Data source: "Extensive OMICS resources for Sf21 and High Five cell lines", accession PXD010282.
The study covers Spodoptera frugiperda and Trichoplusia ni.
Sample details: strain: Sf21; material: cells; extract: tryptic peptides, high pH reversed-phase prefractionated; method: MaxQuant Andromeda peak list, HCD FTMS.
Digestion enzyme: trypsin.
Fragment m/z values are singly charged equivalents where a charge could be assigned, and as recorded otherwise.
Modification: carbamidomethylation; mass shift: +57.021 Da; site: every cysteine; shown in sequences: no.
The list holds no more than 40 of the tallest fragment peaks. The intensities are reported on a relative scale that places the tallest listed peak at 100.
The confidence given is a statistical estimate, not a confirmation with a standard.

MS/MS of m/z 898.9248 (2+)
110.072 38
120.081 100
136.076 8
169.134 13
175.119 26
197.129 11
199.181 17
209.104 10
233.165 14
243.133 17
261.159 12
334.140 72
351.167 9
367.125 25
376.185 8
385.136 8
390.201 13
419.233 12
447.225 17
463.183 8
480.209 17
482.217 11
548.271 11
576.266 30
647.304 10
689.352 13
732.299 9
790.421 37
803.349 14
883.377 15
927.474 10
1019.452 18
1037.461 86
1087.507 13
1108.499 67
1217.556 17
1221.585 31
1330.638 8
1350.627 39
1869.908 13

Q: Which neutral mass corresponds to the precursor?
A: 1795.835 Da, found by subtracting 1.00728 from the m/z and multiplying the difference by 2.

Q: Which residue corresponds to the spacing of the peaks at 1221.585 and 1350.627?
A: They sit 129.042 apart, and that matches glutamate (E) (residue mass 129.043).

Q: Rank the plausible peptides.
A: ADFIELAHPASYFCR (confidence 99%)

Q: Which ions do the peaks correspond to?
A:
Imm-H 110.07
Imm-F 120.08
Imm-Y 136.08
y1 175.12
internal AH 209.10
internal FI-28 233.17
internal IE 243.13
internal FI 261.16
b3 334.14
internal DFI 376.19
internal FIE 390.20
b4 447.23
y3 482.22
a5 548.27
b5 576.27
b6 689.35
y6 803.35
y7-17 883.38
y8-18 1019.45
y8 1037.46
y9 1108.50
y10 1221.59
y11 1350.63

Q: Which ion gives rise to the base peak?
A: The ion observed at m/z 120.081 is Imm-F. It represents the immonium ion of phenylalanine.